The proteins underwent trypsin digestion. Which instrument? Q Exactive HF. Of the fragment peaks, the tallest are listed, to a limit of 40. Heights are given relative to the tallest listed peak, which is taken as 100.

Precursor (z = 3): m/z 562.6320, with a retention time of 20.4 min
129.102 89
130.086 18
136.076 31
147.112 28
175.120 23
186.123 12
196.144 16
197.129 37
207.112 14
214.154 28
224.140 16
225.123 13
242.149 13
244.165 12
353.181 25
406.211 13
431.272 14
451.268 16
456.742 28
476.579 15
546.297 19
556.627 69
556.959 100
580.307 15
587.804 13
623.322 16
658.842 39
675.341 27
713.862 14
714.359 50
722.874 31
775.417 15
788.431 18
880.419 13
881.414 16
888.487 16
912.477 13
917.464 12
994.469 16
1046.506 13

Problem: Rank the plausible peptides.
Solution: QLQAAKEELEDRQK, very strong

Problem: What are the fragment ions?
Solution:
- prec-NH3^3, 556.959
- y1-H2O, 129.102
- prec-H2O^3, 556.627
- y12-NH3^2, 714.359
- y11^2, 658.842
- y12^2, 722.874
- y1, 147.112
- a2, 214.154
- y5, 675.341
- b3-NH3, 353.181
- y4, 546.297
- y1-NH3, 130.086
- y6, 788.431
- y10^2, 623.322
- b2-H2O, 224.140
- y12-H2O^2, 713.862
- y3, 431.272
- b2-NH3, 225.123
- y8, 1046.506
- y9^2, 587.804
- b2, 242.149
- y7, 917.464

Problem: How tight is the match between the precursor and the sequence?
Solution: The expected m/z is 562.6321, making the error -0.1 ppm.

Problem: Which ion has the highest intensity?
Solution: The ion observed at m/z 556.959 is prec-NH3^3. It represents the whole peptide after loss of ammonia.

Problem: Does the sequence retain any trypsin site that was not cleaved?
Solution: The missed-cleavage count is 2, with no cut after K6 and R12.

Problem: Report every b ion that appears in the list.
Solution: b2.